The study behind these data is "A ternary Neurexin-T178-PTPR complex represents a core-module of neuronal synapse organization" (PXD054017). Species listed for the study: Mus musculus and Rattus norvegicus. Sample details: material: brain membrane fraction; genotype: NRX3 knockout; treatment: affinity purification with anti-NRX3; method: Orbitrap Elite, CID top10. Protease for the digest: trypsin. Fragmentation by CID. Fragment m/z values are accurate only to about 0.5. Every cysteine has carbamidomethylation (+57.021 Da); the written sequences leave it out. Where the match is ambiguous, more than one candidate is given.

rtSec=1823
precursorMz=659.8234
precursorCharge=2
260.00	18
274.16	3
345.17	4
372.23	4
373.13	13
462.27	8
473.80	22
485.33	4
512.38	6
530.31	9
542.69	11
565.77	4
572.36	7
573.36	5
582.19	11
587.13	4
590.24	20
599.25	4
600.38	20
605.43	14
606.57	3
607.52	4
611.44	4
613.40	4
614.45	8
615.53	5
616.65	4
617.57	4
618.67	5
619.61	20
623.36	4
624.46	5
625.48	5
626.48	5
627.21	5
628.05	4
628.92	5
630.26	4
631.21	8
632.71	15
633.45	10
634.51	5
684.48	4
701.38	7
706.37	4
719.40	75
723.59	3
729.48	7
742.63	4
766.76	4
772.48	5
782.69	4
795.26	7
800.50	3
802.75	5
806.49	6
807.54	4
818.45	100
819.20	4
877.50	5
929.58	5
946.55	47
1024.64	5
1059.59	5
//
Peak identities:
ion	m/z
y4	462.27
y5 +Q	590.24
y6 +E	719.40
y7 +V	818.45
y8 +K	946.55
y8++	473.80
y9 +I	1059.59
y9++	530.31
b2 +(fo)-CA	260.00
b3 +I	373.13
b5 +KV	600.38
b6 +E	729.48
y7-H2O	800.50
y8-NH3	929.58
a3	345.17
Top hit: (fo)-CAIKVEQSAER
Confidence in the match: 90%
Modified residues: formylation on the N-terminus; Precursor mass error: -1.9 ppm; Matched intensity: 56%; Cleavages seen: 6 of 10; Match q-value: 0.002; Observed mass: 1317.632 Da; Stretches of unproven order: C1-A2, S8-R11